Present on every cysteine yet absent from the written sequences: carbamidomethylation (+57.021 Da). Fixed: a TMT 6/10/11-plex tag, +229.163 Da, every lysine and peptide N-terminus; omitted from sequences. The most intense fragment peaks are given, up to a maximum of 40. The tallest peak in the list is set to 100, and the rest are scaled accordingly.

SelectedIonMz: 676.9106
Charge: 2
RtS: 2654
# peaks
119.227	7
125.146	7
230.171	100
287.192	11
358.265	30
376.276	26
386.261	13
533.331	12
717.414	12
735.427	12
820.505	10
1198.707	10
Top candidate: GVFTTIEK, probability 0.99
PTMs: only the fixed ones
Elemental formula: C57[13C]8H107N11[15N]2O17
Cleavages seen: 5 of 7
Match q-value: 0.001
Protein match: Glyceraldehyde-3-phosphate dehydrogenase (gapdh, Q5XJ10)
Residues: 98-105
Cleavage: one end was not made by the enzyme
Stretches of unproven order: I6-E7
Marked peaks:
- 230.171: intact tag
- 287.192: b1+
- 358.265: a2+
- 376.276: y1+
- 386.261: b2+
- 533.331: b3+
- 717.414: b5-H2O+
- 735.427: b5+
- 820.505: y5+

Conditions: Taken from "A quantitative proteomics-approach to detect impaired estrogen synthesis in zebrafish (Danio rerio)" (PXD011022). Taxon: Danio rerio. The sample: material: liver; time: 21 days exposure. Peptides were generated by digestion with trypsin. Spectra from Q Exactive.